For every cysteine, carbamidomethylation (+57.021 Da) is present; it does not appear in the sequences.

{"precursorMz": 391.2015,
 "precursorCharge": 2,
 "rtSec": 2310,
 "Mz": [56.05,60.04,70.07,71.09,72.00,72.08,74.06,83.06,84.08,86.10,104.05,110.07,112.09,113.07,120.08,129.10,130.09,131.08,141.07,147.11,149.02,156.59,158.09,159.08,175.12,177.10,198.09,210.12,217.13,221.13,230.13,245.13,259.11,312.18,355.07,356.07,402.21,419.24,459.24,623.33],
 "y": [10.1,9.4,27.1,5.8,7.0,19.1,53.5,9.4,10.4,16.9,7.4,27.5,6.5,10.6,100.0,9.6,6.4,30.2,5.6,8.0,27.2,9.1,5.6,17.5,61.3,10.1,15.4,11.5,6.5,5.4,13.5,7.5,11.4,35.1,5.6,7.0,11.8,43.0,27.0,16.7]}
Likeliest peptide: ASGFPFR
P(correct): 0.95
Molecular formula: C37H52N10O9 | Share of listed intensity explained: 50% | Backbone bonds with an ion: 3 of 6 | Precursor neutral mass: 780.388 Da | Order taken from the database: A1-S2, G3-F4, P5-F6
Peaks accounted for:
- S immonium, 60.04
- P immonium, 70.07
- R-NH3 immonium, 112.09
- F immonium, 120.08
- a2+, 131.08
- b2-H2O+, 141.07
- y1-NH3+, 158.09
- b2+, 159.08
- y1+, 175.12
- b3-H2O+, 198.09
- int FP-CO, 217.13
- int FP, 245.13
- y3-NH3+, 402.21
- y3+, 419.24
- y5+, 623.33

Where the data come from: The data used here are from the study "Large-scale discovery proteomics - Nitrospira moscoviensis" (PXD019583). Sampled organism(s): Nitrospira moscoviensis. The sample: run type: fraction series; strain: M-1; genome: NZ_CP011801.1; material: cells; medium: NOB mineral salts medium with nitrite; setting: membrane bioreactor, steady state; extract: soluble protein fraction, high pH reversed-phase fractionated; fraction: high pH fraction 6. The sample was digested using trypsin. The peptides were measured on Q Exactive.